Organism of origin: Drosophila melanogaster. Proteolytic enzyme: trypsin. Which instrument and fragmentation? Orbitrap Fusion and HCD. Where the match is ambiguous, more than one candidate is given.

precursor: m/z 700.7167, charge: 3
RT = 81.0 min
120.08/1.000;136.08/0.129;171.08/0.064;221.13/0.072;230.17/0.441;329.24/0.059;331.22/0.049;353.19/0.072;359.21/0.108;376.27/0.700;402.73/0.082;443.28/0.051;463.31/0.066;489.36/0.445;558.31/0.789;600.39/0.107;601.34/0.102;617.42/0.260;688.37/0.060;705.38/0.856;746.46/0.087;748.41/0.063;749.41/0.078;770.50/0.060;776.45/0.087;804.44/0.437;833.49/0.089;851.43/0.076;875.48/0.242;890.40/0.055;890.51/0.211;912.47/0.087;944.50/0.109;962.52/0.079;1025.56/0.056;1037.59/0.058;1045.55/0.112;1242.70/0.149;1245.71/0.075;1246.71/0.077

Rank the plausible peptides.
{"[TMT6plex]-VNDFVASTFGSEQLK[TMT6plex]": 0.99}

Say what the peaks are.
120.08 imm(F), 705.38 b4, 558.31 b3, 376.27 y1, 489.36 y2, 230.17 cleaved tag, 804.44 b5, 617.42 y3, 875.48 b6, 890.51 y6, 1045.55 b8-H2O, 944.50 b7-H2O, 600.39 y3-NH3, 833.49 y5, 776.45 a5, 746.46 y4, 962.52 b7, 329.24 b1, 1037.59 y7, 443.28 b2

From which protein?
Unconventional myosin IC (Myo61F, Q23979), residues 881 to 895 (shared; other genes: 1).

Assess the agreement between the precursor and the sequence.
Calculated m/z: 700.7174; error: -1.0 ppm.

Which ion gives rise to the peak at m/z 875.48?
The ion observed at m/z 875.48 is b6. It represents the first 6 residues (VNDFVA), charge 1+.